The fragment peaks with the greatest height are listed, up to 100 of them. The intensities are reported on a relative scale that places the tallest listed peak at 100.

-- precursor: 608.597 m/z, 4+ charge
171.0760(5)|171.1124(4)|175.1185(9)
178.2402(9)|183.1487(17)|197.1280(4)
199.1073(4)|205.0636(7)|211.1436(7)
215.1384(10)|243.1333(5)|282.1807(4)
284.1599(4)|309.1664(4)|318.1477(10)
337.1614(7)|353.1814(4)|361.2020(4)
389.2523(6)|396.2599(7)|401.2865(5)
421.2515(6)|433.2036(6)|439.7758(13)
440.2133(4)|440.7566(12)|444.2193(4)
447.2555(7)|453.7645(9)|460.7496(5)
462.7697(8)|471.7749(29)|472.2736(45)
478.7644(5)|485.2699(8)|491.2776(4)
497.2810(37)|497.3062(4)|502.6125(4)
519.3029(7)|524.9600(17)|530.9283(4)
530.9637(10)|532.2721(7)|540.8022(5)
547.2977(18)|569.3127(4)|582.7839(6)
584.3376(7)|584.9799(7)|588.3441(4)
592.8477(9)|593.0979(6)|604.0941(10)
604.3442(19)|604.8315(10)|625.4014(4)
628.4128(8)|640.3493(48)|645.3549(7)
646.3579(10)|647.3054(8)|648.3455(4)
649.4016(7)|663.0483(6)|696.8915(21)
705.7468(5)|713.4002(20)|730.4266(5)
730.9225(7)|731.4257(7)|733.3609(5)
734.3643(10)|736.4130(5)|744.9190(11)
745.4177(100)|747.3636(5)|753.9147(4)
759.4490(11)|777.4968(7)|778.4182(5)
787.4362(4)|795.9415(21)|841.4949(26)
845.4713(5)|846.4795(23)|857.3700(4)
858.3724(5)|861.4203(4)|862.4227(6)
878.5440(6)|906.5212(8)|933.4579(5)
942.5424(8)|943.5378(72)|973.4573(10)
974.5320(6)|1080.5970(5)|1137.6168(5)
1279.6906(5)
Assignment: M(+15.99)GLKGPLKTPIAAGHPSMNLLLR
Match confidence: confident
Explained intensity: 66% | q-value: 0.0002 | Protein match: Isocitrate dehydrogenase [NAD] subunit alpha, mitochondrial (IDH3A, P50213) | Protein positions: 93-115 | Protein's organism: Homo sapiens
What each peak is: 745.4177 = y14^2, 943.5378 = y8, 640.3493 = y12^2, 472.2736 = y8^2, 497.2810 = y14^3, 471.7749 = b9^2, 841.4949 = b8, 846.4795 = y7, 795.9415 = y15^2, 696.8915 = y13^2, 713.4002 = b7, 604.3442 = parent-NH3^4, 547.2977 = int PIAAGH, 183.1487 = int PL-CO, 759.4490 = y6, 744.9190 = b15^2, 318.1477 = b3, 530.9637 = y15^3, 604.8315 = y11^2, 604.0941 = parent-H2O^4, 175.1185 = y1, 942.5424 = b9, 628.4128 = y5, 462.7697 = b9-H2O^2, 777.4968 = b8-CH4SO, 337.1614 = int AAGH, 649.4016 = b7-CH4SO, 396.2599 = int LKGP, 205.0636 = b2, 211.1436 = int PL, 421.2515 = b8^2, 878.5440 = b9-CH4SO, 1137.6168 = y10, 401.2865 = y3, 243.1333 = b5-H2O^2, 540.8022 = y9^2, 1279.6906 = y12, 736.4130 = b15-NH3^2, 1080.5970 = y9, 171.1124 = int GL, 199.1073 = int TP, 282.1807 = int PIA, 569.3127 = y10^2

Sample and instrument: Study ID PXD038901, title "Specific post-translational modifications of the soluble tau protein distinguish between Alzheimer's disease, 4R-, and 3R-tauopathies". The specimen is from Homo sapiens. The protease used was trypsin. MS instrument: Orbitrap Fusion Lumos | fragmentation: HCD.